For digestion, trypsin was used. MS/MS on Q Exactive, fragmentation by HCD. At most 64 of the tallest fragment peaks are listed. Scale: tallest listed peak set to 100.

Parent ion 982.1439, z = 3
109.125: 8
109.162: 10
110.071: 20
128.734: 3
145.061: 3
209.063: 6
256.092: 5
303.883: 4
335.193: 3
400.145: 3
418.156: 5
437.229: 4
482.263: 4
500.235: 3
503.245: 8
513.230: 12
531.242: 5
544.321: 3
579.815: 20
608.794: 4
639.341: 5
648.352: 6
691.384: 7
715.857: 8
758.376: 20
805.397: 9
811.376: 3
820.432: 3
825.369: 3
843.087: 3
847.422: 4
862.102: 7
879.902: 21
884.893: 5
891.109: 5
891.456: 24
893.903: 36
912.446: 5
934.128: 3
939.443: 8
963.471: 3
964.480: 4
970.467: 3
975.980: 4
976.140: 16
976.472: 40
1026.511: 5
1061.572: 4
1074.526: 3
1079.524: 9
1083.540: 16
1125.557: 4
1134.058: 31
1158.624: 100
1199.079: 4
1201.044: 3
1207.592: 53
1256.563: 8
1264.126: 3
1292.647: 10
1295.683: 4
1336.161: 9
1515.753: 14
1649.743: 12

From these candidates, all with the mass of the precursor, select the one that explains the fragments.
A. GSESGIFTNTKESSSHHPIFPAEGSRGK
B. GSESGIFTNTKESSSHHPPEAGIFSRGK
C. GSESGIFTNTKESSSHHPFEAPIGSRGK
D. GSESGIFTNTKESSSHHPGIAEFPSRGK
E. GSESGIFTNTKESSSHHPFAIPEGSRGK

Option D. The matched b and y ions number 20 for A, 20 for B, 20 for C, 25 for D and 20 for E.

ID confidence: 0.99
Interpreted peaks: [(1158.624, "y11"), (1207.592, "y22++"), (976.472, "parent-NH3+++"), (893.903, "b17++"), (1134.058, "y21++"), (891.456, "y8"), (110.071, "immonium H"), (579.815, "y11++"), (976.140, "parent-H2O+++"), (1083.540, "y20++"), (513.230, "b6-H2O"), (1649.743, "b16"), (1292.647, "y24++"), (1336.161, "y25++"), (503.245, "a6"), (691.384, "y6"), (648.352, "y12++"), (891.109, "y25+++"), (418.156, "b5"), (1026.511, "y19++"), (884.893, "b17-H2O++"), (531.242, "b6"), (256.092, "b3-H2O"), (639.341, "y12-H2O++"), (975.980, "y18++"), (1125.557, "y21-NH3++"), (437.229, "y8-H2O++"), (1061.572, "y10"), (1295.683, "y12"), (1199.079, "y22-NH3++"), (847.422, "y16++"), (544.321, "y5"), (934.128, "y26+++"), (825.369, "b16++"), (1201.044, "b23++"), (400.145, "b5-H2O"), (1264.126, "y23++"), (820.432, "y7"), (145.061, "b2"), (1074.526, "y20-H2O++")]